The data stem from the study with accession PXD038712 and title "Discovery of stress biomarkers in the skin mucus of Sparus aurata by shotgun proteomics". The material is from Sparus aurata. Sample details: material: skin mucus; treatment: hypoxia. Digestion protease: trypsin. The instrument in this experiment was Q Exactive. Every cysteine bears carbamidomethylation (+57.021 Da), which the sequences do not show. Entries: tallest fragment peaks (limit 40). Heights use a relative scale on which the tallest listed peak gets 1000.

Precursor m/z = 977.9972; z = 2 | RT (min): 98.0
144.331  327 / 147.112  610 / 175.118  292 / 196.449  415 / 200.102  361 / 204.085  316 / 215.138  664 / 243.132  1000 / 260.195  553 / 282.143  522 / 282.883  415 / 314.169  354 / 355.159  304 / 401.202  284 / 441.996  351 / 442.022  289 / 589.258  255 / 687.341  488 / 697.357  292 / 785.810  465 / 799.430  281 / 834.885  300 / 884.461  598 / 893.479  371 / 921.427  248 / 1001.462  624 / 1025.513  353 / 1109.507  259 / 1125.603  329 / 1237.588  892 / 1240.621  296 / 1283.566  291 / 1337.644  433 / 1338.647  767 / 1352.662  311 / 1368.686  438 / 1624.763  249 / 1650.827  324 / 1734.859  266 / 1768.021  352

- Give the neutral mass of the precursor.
  1953.980 Da, obtained as 2 × (m/z − 1.00728).

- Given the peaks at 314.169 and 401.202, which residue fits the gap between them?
  The separation is 87.033, consistent with serine (S) at residue mass 87.032.

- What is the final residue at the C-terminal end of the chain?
  K, lysine.

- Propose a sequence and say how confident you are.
  LEASSVQDIQGHMEAVIK
Match confidence: high

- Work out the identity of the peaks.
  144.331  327 [none] / 147.112  610 [y1] / 175.118  292 [none] / 196.449  415 [none] / 200.102  361 [none] / 204.085  316 [none] / 215.138  664 [a2] / 243.132  1000 [b2] / 260.195  553 [y2] / 282.143  522 [none] / 282.883  415 [none] / 314.169  354 [b3] / 355.159  304 [none] / 401.202  284 [b4] / 441.996  351 [none] / 442.022  289 [none] / 589.258  255 [none] / 687.341  488 [none] / 697.357  292 [none] / 785.810  465 [none] / 799.430  281 [none] / 834.885  300 [none] / 884.461  598 [y8] / 893.479  371 [none] / 921.427  248 [none] / 1001.462  624 [none] / 1025.513  353 [none] / 1109.507  259 [none] / 1125.603  329 [y10] / 1237.588  892 [none] / 1240.621  296 [y11] / 1283.566  291 [none] / 1337.644  433 [none] / 1338.647  767 [none] / 1352.662  311 [none] / 1368.686  438 [y12] / 1624.763  249 [none] / 1650.827  324 [none] / 1734.859  266 [none] / 1768.021  352 [none]

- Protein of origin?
  Neoverrucotoxin subunit beta-like (LOC115571486, A0A671Y414), residues 161 to 178; it is shared, with other genes numbering 3.

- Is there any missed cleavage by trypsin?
  No, none.